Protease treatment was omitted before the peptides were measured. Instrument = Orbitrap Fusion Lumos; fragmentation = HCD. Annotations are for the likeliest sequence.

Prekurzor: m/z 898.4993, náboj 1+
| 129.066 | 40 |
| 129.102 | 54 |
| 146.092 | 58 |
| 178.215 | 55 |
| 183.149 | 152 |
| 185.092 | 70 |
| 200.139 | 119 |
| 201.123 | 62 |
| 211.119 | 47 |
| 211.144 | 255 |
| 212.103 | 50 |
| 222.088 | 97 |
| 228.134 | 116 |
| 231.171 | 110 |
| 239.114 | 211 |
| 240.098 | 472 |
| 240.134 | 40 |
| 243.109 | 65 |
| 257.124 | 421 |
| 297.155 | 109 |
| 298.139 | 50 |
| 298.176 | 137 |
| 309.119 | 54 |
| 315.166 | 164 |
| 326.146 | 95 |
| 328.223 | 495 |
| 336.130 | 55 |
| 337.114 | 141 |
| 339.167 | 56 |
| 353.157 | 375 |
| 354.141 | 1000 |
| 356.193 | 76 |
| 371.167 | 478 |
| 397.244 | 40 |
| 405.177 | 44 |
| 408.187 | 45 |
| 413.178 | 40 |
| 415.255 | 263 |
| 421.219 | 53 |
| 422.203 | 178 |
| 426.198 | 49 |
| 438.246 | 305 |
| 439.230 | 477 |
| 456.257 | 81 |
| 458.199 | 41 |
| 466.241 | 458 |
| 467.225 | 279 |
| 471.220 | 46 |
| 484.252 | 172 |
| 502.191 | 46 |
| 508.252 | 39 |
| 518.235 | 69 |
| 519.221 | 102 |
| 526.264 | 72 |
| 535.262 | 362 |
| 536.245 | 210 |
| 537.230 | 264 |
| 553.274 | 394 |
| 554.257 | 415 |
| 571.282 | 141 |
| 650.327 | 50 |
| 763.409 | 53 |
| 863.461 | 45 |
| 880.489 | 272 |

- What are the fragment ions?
  231.171 [y2], 328.223 [y3], 415.255 [y4], 257.124 [b2], 371.167 [b3], 484.252 [b4], 571.282 [b5], 397.244 [y4-H2O], 466.241 [b4-H2O], 467.225 [b4-NH3], 553.274 [b5-H2O], 554.257 [b5-NH3], 650.327 [b6-H2O], 763.409 [b7-H2O], 456.257 [a4], 880.489 [precursor-H2O], 297.155 [internal-NIS-H2O], 298.176 [internal-ISP], 315.166 [internal-NIS], 356.193 [internal-QNI]

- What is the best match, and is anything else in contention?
  * QQNISPLV (confidence 99%)